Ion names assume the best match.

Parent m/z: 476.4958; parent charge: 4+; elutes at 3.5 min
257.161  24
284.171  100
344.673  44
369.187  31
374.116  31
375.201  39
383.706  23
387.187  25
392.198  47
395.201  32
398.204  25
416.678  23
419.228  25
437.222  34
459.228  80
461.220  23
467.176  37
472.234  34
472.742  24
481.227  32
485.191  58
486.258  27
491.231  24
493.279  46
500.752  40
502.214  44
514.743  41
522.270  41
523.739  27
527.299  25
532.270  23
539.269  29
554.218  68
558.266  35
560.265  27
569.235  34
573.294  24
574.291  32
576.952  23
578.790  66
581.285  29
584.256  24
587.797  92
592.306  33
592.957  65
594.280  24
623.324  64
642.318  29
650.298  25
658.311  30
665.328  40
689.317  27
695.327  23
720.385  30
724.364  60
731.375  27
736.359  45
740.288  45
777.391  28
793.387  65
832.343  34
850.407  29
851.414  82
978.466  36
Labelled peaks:
284.171 y2 +HK
720.385 y6
978.466 y8 +EE
539.269 y9²⁺ +V
587.797 y10²⁺ +P
392.198 y10³⁺
502.214 b4
592.306 b10²⁺
395.201 b10³⁺
481.227 y8-NH3²⁺
578.790 y10-H2O²⁺
485.191 b4-NH3
584.256 b5-NH3
472.234 parent-NH3⁴⁺
486.258 EEVK internal
Candidates:
1. KDEEVKPVEEGHLEHK: 90%
Mods: none | Theoretical neutral mass: 1901.9483 Da | Precursor mass error: +3.0 ppm | Share of listed intensity explained: 28% | Cleavages seen: 6 of 15 | Species: Chaetomium globosum | Residues the ladder does not order: K1-E4, V5-K6, G11-E14, H15-K16

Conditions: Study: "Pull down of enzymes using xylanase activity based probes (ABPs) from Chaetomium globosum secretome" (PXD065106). The sample was taken from Chaetomium globosum. Sample details: material: secretome; medium: Mandels medium with 10 g/L arabinoxylan; extract: streptavidin bead pull-down, tryptic digest. The proteins underwent trypsin digestion. Instrument of acquisition: timsTOF HT.